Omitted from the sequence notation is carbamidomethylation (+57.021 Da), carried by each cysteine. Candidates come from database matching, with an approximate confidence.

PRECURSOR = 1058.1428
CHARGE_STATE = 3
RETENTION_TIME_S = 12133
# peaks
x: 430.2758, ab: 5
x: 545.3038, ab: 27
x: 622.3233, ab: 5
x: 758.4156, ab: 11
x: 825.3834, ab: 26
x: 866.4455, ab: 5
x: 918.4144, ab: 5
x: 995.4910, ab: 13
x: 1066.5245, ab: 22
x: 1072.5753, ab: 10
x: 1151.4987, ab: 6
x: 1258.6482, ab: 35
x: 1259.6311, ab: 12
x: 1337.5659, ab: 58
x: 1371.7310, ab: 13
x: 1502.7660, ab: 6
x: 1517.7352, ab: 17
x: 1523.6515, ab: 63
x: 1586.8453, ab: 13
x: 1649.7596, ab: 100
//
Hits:
#1 EVSREGDQYSWWPDNEQAEMLNLGYR (confidence 0.90)
Molecular formula: C138H198N38O47S | Calculated monoisotopic mass: 3171.3992 Da | Error: +2.3 ppm | Share of listed intensity explained: 67% | Backbone bonds with an ion: 7 of 25 | From protein: Catabolite repression control protein (PP_5292, Q88C91) | Precursor neutral mass: 3171.407 Da
Fragment matches: y5+ (622.3233); y7+ (866.4455); y8+ (995.4910); y9+ (1066.5245); y14+ (1649.7596); y14++ (825.3834); y15++ (918.4144); b10+ (1151.4987); b11+ (1337.5659); b12+ (1523.6515)

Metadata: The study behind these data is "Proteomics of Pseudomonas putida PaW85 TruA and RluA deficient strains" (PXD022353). Sampled organism(s): Pseudomonas putida KT2440. Proteins were digested with trypsin. Analysis was carried out on LTQ Orbitrap XL.